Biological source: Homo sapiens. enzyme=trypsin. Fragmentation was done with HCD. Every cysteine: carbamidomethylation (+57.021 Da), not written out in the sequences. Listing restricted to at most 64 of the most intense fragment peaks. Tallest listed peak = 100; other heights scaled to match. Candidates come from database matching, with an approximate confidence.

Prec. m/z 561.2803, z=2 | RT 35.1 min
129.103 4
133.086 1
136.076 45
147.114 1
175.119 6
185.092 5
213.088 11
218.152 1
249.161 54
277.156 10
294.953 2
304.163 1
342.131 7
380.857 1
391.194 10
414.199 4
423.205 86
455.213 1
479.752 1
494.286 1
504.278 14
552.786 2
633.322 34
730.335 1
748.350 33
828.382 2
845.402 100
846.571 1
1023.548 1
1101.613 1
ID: YLPDELSER
P(correct): 99%
Not ruled out: none close
Mods: none
Error: +5.3 ppm
Explained intensity: 96%
Bonds covered: 8 of 8
Taxon: Homo sapiens
Measured neutral mass: 1120.546 Da
Residues whose order the peaks leave open: none
Annotation: y7 845.402, y7 2+ 423.205, a2 249.161, imm. Y 136.076, y5 633.322, y6 748.350, y4 504.278, PD internal 213.088, y3 391.194, b2 277.156, PDE internal 342.131, y1 175.119, PD-CO internal 185.092, y7-H2O 2+ 414.199, y7-NH3 828.382, y8 2+ 479.752, y6-H2O 730.335, LPDE internal 455.213, y2 304.163